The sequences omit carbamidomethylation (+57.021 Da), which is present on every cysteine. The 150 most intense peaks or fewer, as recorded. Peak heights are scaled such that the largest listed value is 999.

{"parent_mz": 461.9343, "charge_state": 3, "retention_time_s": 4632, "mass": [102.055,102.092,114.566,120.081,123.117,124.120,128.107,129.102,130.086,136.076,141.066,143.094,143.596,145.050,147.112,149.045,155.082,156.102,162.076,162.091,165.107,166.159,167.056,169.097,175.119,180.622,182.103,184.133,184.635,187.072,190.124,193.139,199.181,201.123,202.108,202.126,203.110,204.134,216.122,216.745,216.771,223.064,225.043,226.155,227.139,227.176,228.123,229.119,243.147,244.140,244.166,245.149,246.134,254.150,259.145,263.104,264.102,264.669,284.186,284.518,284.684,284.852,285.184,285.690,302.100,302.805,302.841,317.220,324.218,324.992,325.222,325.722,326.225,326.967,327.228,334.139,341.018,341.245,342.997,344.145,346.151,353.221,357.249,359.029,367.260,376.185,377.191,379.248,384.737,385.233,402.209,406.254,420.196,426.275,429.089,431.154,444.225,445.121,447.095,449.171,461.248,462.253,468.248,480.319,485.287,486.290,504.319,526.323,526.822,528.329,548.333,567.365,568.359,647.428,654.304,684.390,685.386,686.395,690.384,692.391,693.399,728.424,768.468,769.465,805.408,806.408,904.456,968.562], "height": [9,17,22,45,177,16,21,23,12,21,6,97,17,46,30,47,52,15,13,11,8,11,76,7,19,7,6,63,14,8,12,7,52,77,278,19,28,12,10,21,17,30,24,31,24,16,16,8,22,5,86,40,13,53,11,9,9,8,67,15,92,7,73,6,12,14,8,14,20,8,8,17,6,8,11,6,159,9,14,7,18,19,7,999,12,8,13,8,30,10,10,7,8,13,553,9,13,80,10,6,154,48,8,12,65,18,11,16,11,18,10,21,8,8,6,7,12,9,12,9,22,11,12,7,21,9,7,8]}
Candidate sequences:
1. IIPGVVDGEFLPK - probable, 90%
Mods: none
Chemical formula: C66H106N14O18
Theoretical neutral mass: 1382.7810 Da
Error: +0.1 ppm
Intensity explained: 9%
Backbone bonds with an ion: 8 of 12
Protein's organism: Mus musculus
Observed mass: 1382.781 Da
Order not shown by the fragments: P3-V5, G8-E9
Peaks accounted for:
y2	244.166
a2	199.181
F immonium	120.081
y2-H2O	226.155
y1	147.112
y2-NH3	227.139
y1-H2O	129.102
y7	805.408
b2	227.176
y8-NH3 2+	444.225
y1-NH3	130.086
y6	690.384
b5	480.319
y4	504.319
y7 isotope	806.408
E immonium	102.055
y3	357.249

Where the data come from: Organism of origin: Mus musculus. Sample details: strain: C57BL/6; material: jejunum enterocytes. Digestion: trypsin. Fragmentation by HCD.